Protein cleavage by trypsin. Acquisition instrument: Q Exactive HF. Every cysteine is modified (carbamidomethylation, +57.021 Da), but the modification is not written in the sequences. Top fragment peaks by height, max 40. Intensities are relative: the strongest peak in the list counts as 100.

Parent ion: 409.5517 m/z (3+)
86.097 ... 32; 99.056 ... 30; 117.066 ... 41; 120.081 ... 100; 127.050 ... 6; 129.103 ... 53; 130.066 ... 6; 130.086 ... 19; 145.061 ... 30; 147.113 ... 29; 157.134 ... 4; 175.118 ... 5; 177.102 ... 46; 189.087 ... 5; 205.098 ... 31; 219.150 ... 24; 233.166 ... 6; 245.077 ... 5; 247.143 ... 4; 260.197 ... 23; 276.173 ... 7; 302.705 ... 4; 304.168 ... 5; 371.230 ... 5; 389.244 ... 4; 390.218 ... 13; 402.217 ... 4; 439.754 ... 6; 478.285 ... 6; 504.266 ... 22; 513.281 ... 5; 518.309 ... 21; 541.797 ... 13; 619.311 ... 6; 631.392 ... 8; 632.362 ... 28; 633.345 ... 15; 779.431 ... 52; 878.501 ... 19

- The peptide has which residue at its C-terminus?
  Lysine (K).

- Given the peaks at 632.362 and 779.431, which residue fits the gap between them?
  With a residue mass of 147.068, phenylalanine (F) matches the gap of 147.069.

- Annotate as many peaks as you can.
  147.11 (y1+ +K), 260.20 (y2+ +I), 389.24 (y3+ +E), 504.27 (y4+ +D), 632.36 (y5+ +K), 779.43 (y6+ +F), 390.22 (y6++), 878.50 (y7+ +V), 439.75 (y7++), 541.80 (y9++ +GF), 145.06 (b2+ +GS), 129.10 (y1-H2O+), 130.09 (y1-NH3+), 371.23 (y3-H2O+), 127.05 (b2-H2O+), 117.07 (a2+), 177.10 (internal-GF-CO), 205.10 (internal-GF), 219.15 (internal-FV-CO), 245.08 (internal-DE), 247.14 (internal-FV), 276.17 (internal-FK), 304.17 (internal-GFV), 86.10 (immonium L/I), 120.08 (immonium F)

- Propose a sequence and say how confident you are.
  GSGFVFKDEIK
Assignment confidence: very high
Also possible: none found

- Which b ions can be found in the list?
  b2.